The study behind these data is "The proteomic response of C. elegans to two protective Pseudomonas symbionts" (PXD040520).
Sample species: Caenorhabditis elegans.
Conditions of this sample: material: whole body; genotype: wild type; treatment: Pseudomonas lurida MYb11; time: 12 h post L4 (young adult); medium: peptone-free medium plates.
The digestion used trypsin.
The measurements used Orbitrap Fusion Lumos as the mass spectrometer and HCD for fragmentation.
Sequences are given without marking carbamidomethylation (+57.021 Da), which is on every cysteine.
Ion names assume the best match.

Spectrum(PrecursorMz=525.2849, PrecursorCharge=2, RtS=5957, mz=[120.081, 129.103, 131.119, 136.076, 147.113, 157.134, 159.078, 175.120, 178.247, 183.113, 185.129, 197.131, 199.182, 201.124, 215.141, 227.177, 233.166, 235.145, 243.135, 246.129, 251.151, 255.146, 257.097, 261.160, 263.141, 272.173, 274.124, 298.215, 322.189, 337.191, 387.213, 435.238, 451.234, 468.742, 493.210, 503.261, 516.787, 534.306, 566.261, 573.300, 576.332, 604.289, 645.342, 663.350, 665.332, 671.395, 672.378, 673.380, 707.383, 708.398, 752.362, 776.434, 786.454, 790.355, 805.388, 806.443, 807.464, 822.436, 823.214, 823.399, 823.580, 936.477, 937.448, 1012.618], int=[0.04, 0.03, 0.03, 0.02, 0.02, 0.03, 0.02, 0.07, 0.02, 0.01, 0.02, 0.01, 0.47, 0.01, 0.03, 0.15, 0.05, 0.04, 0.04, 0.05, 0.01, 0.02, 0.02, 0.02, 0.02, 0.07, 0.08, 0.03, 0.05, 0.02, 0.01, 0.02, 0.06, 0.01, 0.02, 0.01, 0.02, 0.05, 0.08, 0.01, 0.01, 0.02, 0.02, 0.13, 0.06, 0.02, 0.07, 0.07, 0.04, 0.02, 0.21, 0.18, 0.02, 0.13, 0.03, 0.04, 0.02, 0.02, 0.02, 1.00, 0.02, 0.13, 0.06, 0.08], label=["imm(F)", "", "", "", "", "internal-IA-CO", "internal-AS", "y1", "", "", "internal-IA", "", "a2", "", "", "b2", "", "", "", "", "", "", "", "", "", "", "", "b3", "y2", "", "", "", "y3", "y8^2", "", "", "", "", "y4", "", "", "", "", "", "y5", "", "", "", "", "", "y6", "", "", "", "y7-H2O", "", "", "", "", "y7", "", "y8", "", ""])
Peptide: LIASVDEFR
P(correct): 99%
Competing matches: none
Theoretical neutral mass: 1048.5553 Da; Error: -0.1 ppm; Bonds covered: 8 of 8; Taxon: Caenorhabditis elegans; Observed mass: 1048.555 Da
Likely also present: LCIEVYPR (2+, m/z 525.28): y2 272.173, b2 274.124, y3 435.238, y4 534.306, y5 663.350, y6 776.434